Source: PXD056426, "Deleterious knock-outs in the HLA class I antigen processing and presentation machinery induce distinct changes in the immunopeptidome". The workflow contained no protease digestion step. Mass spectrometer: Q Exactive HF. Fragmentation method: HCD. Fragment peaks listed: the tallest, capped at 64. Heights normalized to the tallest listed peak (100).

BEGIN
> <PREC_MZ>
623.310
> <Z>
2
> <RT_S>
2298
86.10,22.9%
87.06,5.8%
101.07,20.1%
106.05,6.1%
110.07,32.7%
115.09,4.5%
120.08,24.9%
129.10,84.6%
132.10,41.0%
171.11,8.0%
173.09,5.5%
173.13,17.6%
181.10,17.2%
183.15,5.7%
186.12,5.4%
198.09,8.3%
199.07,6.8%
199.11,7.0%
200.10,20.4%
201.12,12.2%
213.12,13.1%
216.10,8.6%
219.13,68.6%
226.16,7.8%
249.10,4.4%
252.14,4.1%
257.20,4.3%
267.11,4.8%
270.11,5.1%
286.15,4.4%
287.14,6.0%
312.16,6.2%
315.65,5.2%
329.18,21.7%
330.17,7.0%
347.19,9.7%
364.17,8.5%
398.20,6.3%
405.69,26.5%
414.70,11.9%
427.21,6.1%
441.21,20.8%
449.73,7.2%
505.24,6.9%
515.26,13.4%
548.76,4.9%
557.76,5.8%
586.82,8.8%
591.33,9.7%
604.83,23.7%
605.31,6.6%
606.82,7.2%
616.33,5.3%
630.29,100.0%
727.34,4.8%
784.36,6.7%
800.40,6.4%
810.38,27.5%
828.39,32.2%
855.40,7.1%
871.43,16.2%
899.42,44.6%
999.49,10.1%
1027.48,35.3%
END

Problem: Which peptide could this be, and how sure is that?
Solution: RETQDPTAQSL (prob. 99%)

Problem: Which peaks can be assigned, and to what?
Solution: immonium L/I at 86.10, immonium Q at 101.07, y1 at 132.10, PT-CO internal at 171.11, TA internal at 173.09, PT-H2O internal at 181.10, QS-H2O internal at 198.09, PT internal at 199.11, AQ internal at 200.10, y2-H2O at 201.12, QS internal at 216.10, y2 at 219.13, b2 at 286.15, AQS internal at 287.14, b5++ at 315.65, y3-H2O at 329.18, y3-NH3 at 330.17, y3 at 347.19, b6++ at 364.17, PTAQ internal at 398.20, b7-H2O++ at 405.69, b7++ at 414.70, b8-H2O++ at 441.21, b9-H2O++ at 505.24, b4 at 515.26, b10-H2O++ at 548.76, b10++ at 557.76, y6 at 616.33, b5 at 630.29, b6 at 727.34, a7 at 800.40, b7-H2O at 810.38, b7 at 828.39, a8 at 871.43, b8 at 899.42, a9 at 999.49, b9 at 1027.48

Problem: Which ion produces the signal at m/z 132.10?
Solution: The signal at m/z 132.10 is annotated y1: the last residue (L), charge 1+.

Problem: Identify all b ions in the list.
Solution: b2, b4, b5, b6, b7, b8, b9 and b10.

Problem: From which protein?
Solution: von Willebrand factor A domain-containing protein 8 (VWA8, A3KMH1), residues 643 to 653.